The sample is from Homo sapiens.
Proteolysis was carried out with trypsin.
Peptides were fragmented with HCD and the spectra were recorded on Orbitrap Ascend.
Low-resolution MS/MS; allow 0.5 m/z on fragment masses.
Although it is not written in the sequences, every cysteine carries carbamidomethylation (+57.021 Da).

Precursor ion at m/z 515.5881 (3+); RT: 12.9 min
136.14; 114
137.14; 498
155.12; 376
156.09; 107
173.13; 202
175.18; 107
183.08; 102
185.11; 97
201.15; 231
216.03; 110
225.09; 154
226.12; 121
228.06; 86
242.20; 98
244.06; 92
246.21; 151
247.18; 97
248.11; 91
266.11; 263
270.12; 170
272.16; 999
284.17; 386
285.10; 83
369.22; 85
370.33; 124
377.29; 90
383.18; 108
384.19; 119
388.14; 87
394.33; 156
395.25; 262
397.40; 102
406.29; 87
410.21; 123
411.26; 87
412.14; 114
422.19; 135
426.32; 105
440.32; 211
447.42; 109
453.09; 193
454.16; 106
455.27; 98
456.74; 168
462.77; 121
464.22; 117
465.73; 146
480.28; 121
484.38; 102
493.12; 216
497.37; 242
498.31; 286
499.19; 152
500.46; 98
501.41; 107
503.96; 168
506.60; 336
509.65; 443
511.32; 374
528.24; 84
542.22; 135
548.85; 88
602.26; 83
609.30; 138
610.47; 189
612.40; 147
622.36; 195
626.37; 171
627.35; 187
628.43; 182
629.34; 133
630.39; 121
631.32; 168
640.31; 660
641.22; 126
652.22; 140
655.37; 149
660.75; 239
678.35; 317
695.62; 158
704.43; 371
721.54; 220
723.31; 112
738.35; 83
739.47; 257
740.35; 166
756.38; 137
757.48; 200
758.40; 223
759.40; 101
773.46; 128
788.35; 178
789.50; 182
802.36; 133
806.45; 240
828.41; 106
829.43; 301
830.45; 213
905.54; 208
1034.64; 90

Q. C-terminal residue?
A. It is lysine (K).

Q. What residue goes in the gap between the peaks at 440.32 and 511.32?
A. Difference 71.00, in line with alanine (A) (residue mass 71.04).

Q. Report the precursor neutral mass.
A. A neutral mass of 1543.742 Da follows from (m/z − 1.00728) × 3.

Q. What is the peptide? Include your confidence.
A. HSGASAEVQK[+8.0142]EEEK[+8.0142] 98%

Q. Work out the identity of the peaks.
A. 137.14 y1-H2O+, 155.12 y1+, 225.09 b2+, 284.17 y2+, 370.33 b8++, 395.25 y3-H2O+, 422.19 b5-H2O+ or y11+++, 440.32 b5+, 509.65 parent-H2O+++, 511.32 b6+, 542.22 y4+, 631.32 b12++, 640.31 b7+, 641.22 b7+ isotope, 678.35 y5+, 704.43 y13++, 739.47 b8+, 806.45 y6+, 905.54 y7+, 1034.64 y8+

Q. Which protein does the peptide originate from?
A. DnaJ homolog subfamily C member 7 (DNAJC7, Q99615), residues 413 to 426.

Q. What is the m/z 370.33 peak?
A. The annotation at m/z 370.33 is b8++, which stands for the first 8 residues (HSGASAEV), charge 2+.

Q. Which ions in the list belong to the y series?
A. y1, y2, y4, y5, y6, y7, y8 and y13.

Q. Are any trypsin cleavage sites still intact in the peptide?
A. No missed cleavages.